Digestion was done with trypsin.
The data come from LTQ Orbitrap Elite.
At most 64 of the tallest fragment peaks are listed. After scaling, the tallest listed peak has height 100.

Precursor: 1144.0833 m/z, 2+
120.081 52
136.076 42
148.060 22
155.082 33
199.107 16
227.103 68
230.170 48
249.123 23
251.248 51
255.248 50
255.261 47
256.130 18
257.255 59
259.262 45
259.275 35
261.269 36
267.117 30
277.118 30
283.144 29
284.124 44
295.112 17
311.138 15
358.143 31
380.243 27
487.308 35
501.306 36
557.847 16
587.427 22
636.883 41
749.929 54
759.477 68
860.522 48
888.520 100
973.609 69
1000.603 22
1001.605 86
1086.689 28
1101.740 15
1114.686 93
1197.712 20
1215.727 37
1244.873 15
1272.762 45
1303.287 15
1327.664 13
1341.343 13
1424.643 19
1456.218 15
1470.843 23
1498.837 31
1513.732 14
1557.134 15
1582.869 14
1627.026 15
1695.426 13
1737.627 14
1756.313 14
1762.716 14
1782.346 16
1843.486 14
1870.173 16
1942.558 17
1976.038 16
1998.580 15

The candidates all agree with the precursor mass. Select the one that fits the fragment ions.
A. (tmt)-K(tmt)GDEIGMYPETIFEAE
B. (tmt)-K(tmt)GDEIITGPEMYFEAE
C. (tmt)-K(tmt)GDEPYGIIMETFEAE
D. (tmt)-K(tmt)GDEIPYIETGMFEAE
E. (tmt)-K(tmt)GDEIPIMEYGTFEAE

Answer: B ((tmt)-K(tmt)GDEIITGPEMYFEAE).

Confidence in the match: 99%
Peaks accounted for: {"120.08": "imm F", "136.08": "imm Y", "148.06": "y1", "230.17": "cleaved tag", "256.13": "internal TGP", "284.12": "internal GPE", "358.14": "internal PEM", "587.43": "b1", "636.88": "b8++", "749.93": "b10++", "759.48": "b3", "860.52": "a4", "888.52": "b4", "973.61": "a5", "1001.61": "b5", "1086.69": "a6", "1114.69": "b6", "1215.73": "b7", "1272.76": "b8"}